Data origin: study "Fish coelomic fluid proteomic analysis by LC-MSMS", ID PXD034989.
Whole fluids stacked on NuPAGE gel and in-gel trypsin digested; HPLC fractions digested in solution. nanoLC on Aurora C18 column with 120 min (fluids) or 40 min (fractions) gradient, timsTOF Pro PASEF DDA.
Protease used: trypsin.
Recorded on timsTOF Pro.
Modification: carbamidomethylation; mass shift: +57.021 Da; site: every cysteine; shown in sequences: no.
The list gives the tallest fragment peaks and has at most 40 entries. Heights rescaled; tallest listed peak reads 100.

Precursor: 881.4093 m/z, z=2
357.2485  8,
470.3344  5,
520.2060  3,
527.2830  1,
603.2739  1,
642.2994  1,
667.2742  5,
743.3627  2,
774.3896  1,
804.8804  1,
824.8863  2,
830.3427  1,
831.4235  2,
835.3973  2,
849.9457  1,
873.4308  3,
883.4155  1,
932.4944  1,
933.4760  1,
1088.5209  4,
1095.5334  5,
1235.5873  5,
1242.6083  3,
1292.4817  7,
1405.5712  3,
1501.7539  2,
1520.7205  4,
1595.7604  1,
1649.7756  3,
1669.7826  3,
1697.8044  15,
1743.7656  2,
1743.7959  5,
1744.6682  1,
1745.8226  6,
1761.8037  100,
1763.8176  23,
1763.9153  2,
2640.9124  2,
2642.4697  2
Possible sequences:
1. M[+15.9949]EDKFYTMDDIPLK (confidence 0.99)
Elemental formula: C78H120N16O26S2; Theoretical neutral mass: 1760.8001 Da; Share of listed intensity explained: 61%; Cleavages seen: 7 of 13; Neutral mass: 1760.804 Da; Residues the ladder does not order: M1-E2, D3-K4, M8-D10, P12-K14
Interpreted peaks: y3+ (357.2485) | y4+ (470.3344) | b4+ (520.2060) | b5-CH4SO+ (603.2739) | b5+ (667.2742) | y12++ (743.3627) | b6+ (830.3427) | y7+ (831.4235) | y8+ (932.4944) | y9+ (1095.5334) | y10+ (1242.6083) | b10+ (1292.4817) | b11+ (1405.5712) | precursor+ (1761.8037)